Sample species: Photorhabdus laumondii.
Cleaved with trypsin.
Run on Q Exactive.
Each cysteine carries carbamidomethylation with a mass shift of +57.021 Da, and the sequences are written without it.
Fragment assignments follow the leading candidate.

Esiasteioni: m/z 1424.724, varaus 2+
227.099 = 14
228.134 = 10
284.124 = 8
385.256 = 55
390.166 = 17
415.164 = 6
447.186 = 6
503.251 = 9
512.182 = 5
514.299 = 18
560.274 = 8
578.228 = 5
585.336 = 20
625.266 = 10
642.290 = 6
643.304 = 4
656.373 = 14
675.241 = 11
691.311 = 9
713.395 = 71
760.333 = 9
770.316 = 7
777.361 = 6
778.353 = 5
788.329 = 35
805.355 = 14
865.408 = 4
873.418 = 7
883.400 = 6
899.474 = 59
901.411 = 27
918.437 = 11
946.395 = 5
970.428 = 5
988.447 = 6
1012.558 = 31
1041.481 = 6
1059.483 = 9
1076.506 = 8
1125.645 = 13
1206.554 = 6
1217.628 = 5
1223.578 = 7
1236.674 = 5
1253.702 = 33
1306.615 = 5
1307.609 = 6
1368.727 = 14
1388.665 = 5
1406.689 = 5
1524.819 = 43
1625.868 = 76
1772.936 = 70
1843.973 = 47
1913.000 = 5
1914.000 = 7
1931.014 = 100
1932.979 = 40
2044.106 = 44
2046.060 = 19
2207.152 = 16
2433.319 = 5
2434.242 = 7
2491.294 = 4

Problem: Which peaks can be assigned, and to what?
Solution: 385.26 = y3 +PLR, 514.30 = y4 +E, 585.34 = y5 +A, 656.37 = y6 +A, 713.40 = y7 +G, 899.47 = y8 +W, 1012.56 = y9 +L, 1125.65 = y10 +L, 1253.70 = y11 +Q, 1368.73 = y12 +D, 1524.82 = y14 +VG, 1625.87 = y15 +T, 1772.94 = y16 +F, 1843.97 = y17 +A, 1931.01 = y18 +S, 2044.11 = y19 +L, 2207.15 = y20 +Y, 228.13 = b2 +LN, 642.29 = b6, 805.36 = b7 +Y, 918.44 = b8 +L, 1076.51 = b10 +SA, 1223.58 = b11 +F, 1236.67 = y11-NH3, 1913.00 = y18-H2O, 625.27 = b6-NH3, 788.33 = b7-NH3, 901.41 = b8-NH3, 988.45 = b9-NH3, 1059.48 = b10-NH3, 1206.55 = b11-NH3, 1306.62 = b12-H2O, 1307.61 = b12-NH3, 777.36 = a7, 227.10 = internal-PE, 284.12 = internal-GPE, 390.17 = internal-PEY, 415.16 = internal-MGPE, 447.19 = internal-GPEY, 503.25 = internal-PEYL, 643.30 = b6 isotope, 778.35 = a7 isotope, 1914.00 = y18-H2O isotope

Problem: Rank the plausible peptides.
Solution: LNMGPEYLSAFTVGDQLLWGAAEPLR [confident, 99%]

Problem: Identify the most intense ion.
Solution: The annotation at m/z 1931.014 is y18, which stands for the last 18 residues (SAFTVGDQLLWGAAEPLR), charge 1+.

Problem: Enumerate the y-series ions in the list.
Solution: y3, y4, y5, y6, y7, y8, y9, y10, y11, y12, y14, y15, y16, y17, y18, y19 and y20.

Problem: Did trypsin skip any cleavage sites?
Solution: No, none.

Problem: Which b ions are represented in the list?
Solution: b2, b6, b7, b8, b10 and b11.